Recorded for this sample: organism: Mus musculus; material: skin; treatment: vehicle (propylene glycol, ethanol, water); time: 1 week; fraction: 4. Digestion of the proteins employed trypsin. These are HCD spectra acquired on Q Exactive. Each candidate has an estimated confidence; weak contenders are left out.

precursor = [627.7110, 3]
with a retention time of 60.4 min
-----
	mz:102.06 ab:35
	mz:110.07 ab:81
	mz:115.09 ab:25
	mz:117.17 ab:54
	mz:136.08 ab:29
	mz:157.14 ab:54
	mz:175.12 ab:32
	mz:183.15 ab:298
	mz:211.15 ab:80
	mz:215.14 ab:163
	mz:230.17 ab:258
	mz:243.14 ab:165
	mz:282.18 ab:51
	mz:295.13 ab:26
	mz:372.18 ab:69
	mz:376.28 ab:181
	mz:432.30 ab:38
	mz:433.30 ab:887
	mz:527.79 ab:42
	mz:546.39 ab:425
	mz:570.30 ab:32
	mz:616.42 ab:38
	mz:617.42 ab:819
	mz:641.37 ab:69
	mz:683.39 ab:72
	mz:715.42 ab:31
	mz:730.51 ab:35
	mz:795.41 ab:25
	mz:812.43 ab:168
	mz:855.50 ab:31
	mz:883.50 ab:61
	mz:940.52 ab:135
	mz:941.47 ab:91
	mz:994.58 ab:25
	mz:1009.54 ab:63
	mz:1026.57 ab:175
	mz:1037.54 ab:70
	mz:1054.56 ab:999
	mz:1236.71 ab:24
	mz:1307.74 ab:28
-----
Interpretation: IEEIRLEGNPIALGK(tmt), high
Modifications: a TMT 6/10/11-plex tag on K15; Molecular formula: C81[13C]4H146N21[15N]O25; Theoretical neutral mass: 1880.0934 Da; Error: +9.4 ppm; Share of listed intensity explained: 84%
Marked peaks: 1054.56 b9, 433.30 y2, 617.42 y4, 546.39 y3, 183.15 internal-PI-CO, 230.17 whole tag, 376.28 y1, 1026.57 a9, 243.14 b2, 215.14 a2, 940.52 b8, 211.15 internal-PI, 1037.54 b9-NH3, 372.18 b3, 641.37 b5, 883.50 b7, 282.18 internal-PIA, 527.79 b9++, 730.51 y5, 102.06 Imm-E, 855.50 a7